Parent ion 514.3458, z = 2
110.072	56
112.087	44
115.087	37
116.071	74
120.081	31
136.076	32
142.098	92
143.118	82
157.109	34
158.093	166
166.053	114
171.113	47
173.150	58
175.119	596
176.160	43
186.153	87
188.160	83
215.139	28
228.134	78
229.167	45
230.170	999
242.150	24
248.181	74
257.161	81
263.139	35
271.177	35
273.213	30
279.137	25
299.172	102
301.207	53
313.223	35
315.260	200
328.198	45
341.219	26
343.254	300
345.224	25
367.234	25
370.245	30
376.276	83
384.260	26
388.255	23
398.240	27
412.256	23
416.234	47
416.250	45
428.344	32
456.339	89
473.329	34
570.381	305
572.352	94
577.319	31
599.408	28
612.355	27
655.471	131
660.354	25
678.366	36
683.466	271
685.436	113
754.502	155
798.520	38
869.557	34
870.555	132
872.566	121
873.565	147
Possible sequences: {"(tmt)-LIGGLAVR": "98%"}
Modified residues: a TMT 6/10/11-plex tag on the N-terminus
Elemental formula: C44[13C]4H87N12[15N]O11
Theoretical neutral mass: 1026.6753 Da
Explained intensity: 66%
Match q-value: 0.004
Precursor neutral mass: 1026.677 Da
Stretches of unproven order: none
Peak assignments:
* 230.170 = intact tag
* 175.119 = y1
* 570.381 = b4
* 343.254 = b1
* 683.466 = b5
* 315.260 = a1
* 158.093 = y1-NH3
* 754.502 = b6
* 655.471 = a5
* 685.436 = y7
* 299.172 = internal GGLA
* 572.352 = y6
* 456.339 = b2
* 143.118 = internal IG-CO
* 257.161 = y2-NH3
* 228.134 = internal IGG
* 171.113 = internal IG
* 328.198 = y3-NH3
* 112.087 = imm. R-NH3
* 157.109 = y1-H2O
* 428.344 = a2
* 341.219 = internal IGGL
* 345.224 = y3
* 242.150 = internal GLA

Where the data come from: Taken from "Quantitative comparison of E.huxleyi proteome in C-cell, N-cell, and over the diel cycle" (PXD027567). Sample origin: Emiliania huxleyi. Enzyme used for proteolysis: trypsin. Acquired on Q Exactive HF with HCD.